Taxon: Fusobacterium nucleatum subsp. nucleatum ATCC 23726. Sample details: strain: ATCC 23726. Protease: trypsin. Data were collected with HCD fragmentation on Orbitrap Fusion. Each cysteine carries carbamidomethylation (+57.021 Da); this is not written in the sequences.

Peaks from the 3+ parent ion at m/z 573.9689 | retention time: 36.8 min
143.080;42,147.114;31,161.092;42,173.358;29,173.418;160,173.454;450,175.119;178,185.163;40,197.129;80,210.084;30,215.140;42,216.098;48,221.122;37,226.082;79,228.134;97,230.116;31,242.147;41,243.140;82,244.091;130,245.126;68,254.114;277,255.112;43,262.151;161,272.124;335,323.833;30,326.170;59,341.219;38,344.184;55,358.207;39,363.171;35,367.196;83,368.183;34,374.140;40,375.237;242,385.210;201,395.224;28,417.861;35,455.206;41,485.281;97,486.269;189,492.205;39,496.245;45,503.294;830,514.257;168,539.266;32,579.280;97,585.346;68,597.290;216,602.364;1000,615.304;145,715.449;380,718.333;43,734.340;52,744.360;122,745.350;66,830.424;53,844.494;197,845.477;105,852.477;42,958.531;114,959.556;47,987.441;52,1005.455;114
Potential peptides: {"[Acetyl]-TQLETFNELVQLSR": "strong"}
Intensity explained: 76%
Cleavages seen: 12 of 13
Source protein: 2-hydroxyglutaryl-CoA dehydratase D-component (hgdB, D5RC19)
Residues: 368-381
Taxon: Fusobacterium nucleatum
Precursor neutral mass: 1718.885 Da
Marked peaks: [(175.12, "y1"), (216.10, "int. NE-CO"), (226.08, "int. NE-H2O"), (228.13, "int. VQ"), (244.09, "int. NE"), (245.13, "y2-NH3"), (254.11, "b2-H2O"), (262.15, "y2"), (272.12, "b2"), (326.17, "int. LET-H2O"), (341.22, "int. LVQ"), (344.18, "int. LET"), (358.21, "y3-NH3"), (367.20, "b3-H2O"), (368.18, "b3-NH3"), (375.24, "y3"), (385.21, "b3"), (485.28, "y4-H2O"), (486.27, "y4-NH3"), (496.25, "b4-H2O"), (503.29, "y4"), (514.26, "b4"), (585.35, "y5-NH3"), (597.29, "b5-H2O"), (602.36, "y5"), (615.30, "b5"), (715.45, "y6"), (744.36, "b6-H2O"), (745.35, "b6-NH3"), (844.49, "y7"), (958.53, "y8"), (987.44, "b8-H2O"), (1005.46, "b8")]